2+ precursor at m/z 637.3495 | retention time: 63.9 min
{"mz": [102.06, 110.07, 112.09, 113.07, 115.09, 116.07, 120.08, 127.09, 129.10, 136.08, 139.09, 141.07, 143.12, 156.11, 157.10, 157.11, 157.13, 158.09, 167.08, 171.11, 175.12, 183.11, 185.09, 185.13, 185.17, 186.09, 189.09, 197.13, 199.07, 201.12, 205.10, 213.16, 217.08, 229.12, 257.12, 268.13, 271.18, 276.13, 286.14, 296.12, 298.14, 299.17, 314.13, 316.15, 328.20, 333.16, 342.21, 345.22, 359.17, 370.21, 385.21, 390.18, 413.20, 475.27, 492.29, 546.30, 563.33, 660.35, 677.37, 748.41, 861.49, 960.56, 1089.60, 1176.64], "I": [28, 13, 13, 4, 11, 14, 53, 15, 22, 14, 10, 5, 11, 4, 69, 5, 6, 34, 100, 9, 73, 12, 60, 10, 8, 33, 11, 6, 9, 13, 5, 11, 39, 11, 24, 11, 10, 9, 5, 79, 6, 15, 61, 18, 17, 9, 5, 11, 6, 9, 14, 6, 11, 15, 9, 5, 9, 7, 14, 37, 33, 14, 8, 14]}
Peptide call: PSEVLANAFGLR - 99%
Modified residues: none
Molecular formula: C57H92N16O17
Calculated monoisotopic mass: 1272.6826 Da
Precursor mass error: +1.4 ppm
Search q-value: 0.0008
Stretches of unproven order: G10-L11
Fragment annotation:
ion	m/z
y1	175.12
y3	345.22
y4	492.29
y5	563.33
y6	677.37
y7	748.41
y8	861.49
y9	960.56
y10	1089.60
y11	1176.64
b2	185.09
b3	314.13
b4	413.20
y1-18	157.11
y1-17	158.09
y2-17	271.18
y3-17	328.20
y4-17	475.27
y5-17	546.30
y6-17	660.35
b2-18	167.08
b3-18	296.12
a2	157.10
a3	286.14
a4	385.21
internal GL-28	143.12
internal LA-28	157.13
internal GL	171.11
internal LA	185.13
internal VL-28	185.17
internal AN	186.09
internal SE-28	189.09
internal SE-18	199.07
internal EV-28	201.12
internal FG	205.10
internal VL	213.16
internal SE	217.08
internal EV	229.12
internal ANA	257.12
internal AFG	276.13
internal SEV-18	298.14
internal LAN	299.17
internal SEV	316.15
internal NAF	333.16
internal LANA	370.21
internal NAFG	390.18
immonium E	102.06
immonium R-17	112.09
immonium F	120.08

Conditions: Protease used: trypsin. These are HCD spectra.